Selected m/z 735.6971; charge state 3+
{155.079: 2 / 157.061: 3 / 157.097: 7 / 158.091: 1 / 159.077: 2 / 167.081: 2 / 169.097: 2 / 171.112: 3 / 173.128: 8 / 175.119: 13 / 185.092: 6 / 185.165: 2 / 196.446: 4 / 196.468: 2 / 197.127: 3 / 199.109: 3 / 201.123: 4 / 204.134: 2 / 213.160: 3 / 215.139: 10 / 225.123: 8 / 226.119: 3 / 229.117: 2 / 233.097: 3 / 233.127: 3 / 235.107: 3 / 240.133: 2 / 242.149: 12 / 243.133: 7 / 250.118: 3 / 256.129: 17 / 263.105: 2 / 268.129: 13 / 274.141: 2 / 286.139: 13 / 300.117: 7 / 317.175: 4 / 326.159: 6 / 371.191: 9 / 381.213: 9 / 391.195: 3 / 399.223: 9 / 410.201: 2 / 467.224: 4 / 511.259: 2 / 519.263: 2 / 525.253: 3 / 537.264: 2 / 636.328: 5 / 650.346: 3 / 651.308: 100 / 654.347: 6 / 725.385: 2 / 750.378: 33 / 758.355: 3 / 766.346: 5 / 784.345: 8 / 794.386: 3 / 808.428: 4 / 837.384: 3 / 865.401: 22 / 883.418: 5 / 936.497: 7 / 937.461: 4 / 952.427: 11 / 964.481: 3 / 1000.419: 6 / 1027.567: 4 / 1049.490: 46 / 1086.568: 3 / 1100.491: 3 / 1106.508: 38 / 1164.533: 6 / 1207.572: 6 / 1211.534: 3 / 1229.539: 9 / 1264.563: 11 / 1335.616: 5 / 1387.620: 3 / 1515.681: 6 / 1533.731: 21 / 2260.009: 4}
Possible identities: {"SSVPSTLPTAGTGPSDVPYSER": "99%"}
Modifications: none; Molecular formula: C94H149N25O36; Calculated mass: 2204.0597 Da; Cleavages seen: 14 of 21; Protein match: Phospholipase D1 (SMACR_06126, A0A8S9A2T9); Stretches of unproven order: S1-V3, S5-L7, P8-T9, P18-Y19, S20-E21
Matched peaks: y1 (175.12), y3 (391.20), y5 (651.31), y5^2 (326.16), y6 (750.38), y7 (865.40), y8 (952.43), y9 (1049.49), y9^2 (525.25), y10 (1106.51), y11 (1207.57), y12 (1264.56), y13 (1335.62), y15 (1533.73), b3 (274.14), b4 (371.19), y1-NH3 (158.09), y15-H2O (1515.68), y15-H2O^2 (758.36), b2-H2O (157.06), b3-H2O (256.13), b7-H2O (654.35), PS-CO internal (157.10), GT internal (159.08), PS-H2O internal (167.08), PT-CO internal (171.11), PS internal (185.09), VP internal (197.13), PT internal (199.11), TL internal (215.14), PST-H2O internal (268.13), PST internal (286.14), PSD internal (300.12), PSTL internal (399.22)

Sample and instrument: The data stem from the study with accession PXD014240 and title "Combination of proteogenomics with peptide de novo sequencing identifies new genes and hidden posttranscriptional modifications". The sample material stems from Sordaria macrospora. Conditions of this sample: strain: R19027 (wild type); genotype: wild type; genome: PRJNA391581; material: mycelium; time: 7 days; medium: BMM liquid medium; method: trypsin digestion, pH 8. Peptides were produced with trypsin as the protease.